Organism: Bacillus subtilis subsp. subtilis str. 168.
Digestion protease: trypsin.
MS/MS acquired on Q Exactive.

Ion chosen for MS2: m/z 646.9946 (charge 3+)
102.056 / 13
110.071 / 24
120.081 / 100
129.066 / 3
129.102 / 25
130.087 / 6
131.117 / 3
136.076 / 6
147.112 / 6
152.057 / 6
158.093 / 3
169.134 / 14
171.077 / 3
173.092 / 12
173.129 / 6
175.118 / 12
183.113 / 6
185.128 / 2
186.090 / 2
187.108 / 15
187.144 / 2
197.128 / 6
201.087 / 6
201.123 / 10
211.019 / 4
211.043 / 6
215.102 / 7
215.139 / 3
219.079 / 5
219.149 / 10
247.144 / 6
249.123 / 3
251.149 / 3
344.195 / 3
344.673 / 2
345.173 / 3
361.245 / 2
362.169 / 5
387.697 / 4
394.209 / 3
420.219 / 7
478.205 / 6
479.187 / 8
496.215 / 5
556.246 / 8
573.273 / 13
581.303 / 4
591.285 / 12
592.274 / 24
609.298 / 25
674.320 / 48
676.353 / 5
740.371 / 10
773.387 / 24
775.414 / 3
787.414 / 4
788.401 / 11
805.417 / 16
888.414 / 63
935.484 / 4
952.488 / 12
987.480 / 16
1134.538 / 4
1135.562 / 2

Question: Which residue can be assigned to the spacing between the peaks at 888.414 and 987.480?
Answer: They sit 99.066 apart, and that matches valine (V) (residue mass 99.068).

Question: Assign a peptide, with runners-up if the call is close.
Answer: QETHLPVFVDVTH[Oxidation]STGR
Assignment confidence: 0.90

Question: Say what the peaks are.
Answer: 102.06 E immonium | 110.07 H immonium | 120.08 F immonium | 158.09 y(1)-17 | 169.13 int(PV-28) | 173.13 int(VT-28) | 175.12 y(1) | 183.11 int(VT-18) | 187.11 int(VD-28) | 197.13 int(PV) | 201.12 int(VT) | 215.10 int(VD) | 219.15 int(VF-28) | 247.14 int(VF) | 251.15 int(HL) | 344.20 int(PVF) | 344.67 b(6)-18^2 | 362.17 int(FVD) | 394.21 b(7)-18^2 | 420.22 y(4) | 478.21 b(4)-18 | 479.19 b(4)-17 | 496.22 b(4) | 556.25 y(5)-17 | 573.27 y(5) | 581.30 a(5) | 591.29 b(5)-18 | 592.27 b(5)-17 | 609.30 b(5) | 674.32 y(6) | 773.39 y(7) | 787.41 b(7)-18 | 805.42 b(7) | 888.41 y(8) | 952.49 b(8) | 987.48 y(9)

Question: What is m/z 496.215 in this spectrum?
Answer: Identity of m/z 496.215: b(4) - the first 4 residues (QETH), charge 1+.

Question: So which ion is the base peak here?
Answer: The m/z 120.081 peak is F immonium, meaning the immonium ion of phenylalanine.